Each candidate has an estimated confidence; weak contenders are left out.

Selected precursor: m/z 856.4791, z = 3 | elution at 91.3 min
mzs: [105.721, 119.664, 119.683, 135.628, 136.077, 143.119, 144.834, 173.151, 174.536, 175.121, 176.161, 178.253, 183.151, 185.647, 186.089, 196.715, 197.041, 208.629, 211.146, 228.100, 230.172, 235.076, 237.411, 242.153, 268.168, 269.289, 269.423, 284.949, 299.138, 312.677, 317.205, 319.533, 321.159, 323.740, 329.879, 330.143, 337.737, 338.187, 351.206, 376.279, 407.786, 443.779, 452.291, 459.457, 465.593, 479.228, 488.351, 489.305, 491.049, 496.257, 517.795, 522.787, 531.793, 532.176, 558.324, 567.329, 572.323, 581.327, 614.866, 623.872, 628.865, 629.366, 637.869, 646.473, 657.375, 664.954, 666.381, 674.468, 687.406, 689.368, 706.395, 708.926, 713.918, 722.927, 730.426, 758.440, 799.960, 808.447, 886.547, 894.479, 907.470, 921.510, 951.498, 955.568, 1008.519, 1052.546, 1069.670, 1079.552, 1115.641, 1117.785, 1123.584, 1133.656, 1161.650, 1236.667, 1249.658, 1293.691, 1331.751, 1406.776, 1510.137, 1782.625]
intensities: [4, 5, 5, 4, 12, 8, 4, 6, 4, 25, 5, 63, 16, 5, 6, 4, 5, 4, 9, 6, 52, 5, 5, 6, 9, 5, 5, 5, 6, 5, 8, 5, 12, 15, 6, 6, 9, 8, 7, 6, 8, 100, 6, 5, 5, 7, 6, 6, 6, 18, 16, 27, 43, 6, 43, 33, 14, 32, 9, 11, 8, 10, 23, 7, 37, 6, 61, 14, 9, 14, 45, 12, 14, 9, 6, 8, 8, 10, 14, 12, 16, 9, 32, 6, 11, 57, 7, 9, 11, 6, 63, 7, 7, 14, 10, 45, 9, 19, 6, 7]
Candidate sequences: {"[+229.1629]-SK[+229.1629]P[+15.9949]DC[+57.0215]VLGLATGSTPIGTYR": "weak"}
Neutral mass: 2566.415 Da
Fragment assignments:
  136.08 Y immonium
  175.12 y1
  183.15 internal PI-CO
  211.15 internal PI
  230.17 whole tag
  242.15 internal GLA
  268.17 internal PIG
  317.21 b1
  321.16 y2-NH3
  337.74 b2 2+
  338.19 y2
  479.23 y4-NH3
  496.26 y4
  522.79 b5-H2O 2+
  531.79 b5 2+
  572.32 b6-H2O 2+
  581.33 b6 2+
  628.87 b7-H2O 2+
  629.37 b7-H2O 2+ isotope
  637.87 b7 2+
  646.47 a2
  657.38 b8-H2O 2+
  666.38 b8 2+
  674.47 b2
  689.37 y6-NH3
  706.40 y6
  713.92 b9-H2O 2+
  722.93 b9 2+
  758.44 b10 2+
  799.96 b11-H2O 2+
  894.48 y8
  951.50 y9
  1052.55 y10
  1123.58 y11
  1133.66 a6
  1161.65 b6
  1236.67 y12
  1293.69 y13
  1331.75 b8
  1406.78 y14

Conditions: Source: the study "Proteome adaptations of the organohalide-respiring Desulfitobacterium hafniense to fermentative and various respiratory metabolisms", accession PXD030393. Sample: Desulfitobacterium hafniense DCB-2. Conditions of this sample: strain: DCB-2; material: cells; extract: OFF-Gel peptide fraction; fraction: 11. Digestion of the proteins employed trypsin. Tandem mass spectra were obtained on Orbitrap Fusion Lumos by means of HCD fragmentation.